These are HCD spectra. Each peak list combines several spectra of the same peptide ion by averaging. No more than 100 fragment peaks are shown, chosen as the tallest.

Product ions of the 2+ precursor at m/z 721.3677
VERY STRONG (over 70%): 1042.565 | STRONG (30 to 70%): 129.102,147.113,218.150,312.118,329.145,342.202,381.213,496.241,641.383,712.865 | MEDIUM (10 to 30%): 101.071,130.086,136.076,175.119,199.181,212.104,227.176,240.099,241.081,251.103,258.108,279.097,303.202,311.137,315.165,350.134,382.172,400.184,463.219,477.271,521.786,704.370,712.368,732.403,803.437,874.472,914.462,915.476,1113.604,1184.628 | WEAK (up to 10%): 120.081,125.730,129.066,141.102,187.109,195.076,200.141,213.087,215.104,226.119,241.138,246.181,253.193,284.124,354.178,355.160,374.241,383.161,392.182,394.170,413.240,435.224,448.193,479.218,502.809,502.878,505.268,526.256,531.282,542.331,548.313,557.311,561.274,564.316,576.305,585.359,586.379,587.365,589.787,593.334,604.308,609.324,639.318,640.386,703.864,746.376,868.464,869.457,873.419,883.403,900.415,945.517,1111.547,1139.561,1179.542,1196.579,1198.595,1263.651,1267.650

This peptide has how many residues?
Length: 16 residues.

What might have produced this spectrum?
QEAAPAAAPASAAGVK[Dioxidation] 0.99

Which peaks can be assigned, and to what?
101.071 is a(1), 240.099 is b(2)-H2O, 241.081 is b(2)-NH3, 258.108 is b(2), 311.137 is b(3)-H2O, 312.118 is b(3)-NH3, 329.145 is b(3), 382.172 is b(4)-H2O, 383.161 is b(4)-NH3, 400.184 is b(4), 477.271 is y(5), 479.218 is b(5)-H2O, 521.786 is y(12)^2, 548.313 is y(13)-H2O^2, 557.311 is y(13)^2, 564.316 is y(6), 639.318 is b(7), 712.368 is p-H2O^2, 712.865 is p-NH3^2, 732.403 is y(8), 803.437 is y(9), 874.472 is y(10), 945.517 is y(11), 1042.565 is y(12), 1113.604 is y(13), 1184.628 is y(14), 1263.651 is b(15)

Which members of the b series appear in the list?
b2, b3, b4, b7 and b15.

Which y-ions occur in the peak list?
y5, y6, y8, y9, y10, y11, y12, y13 and y14.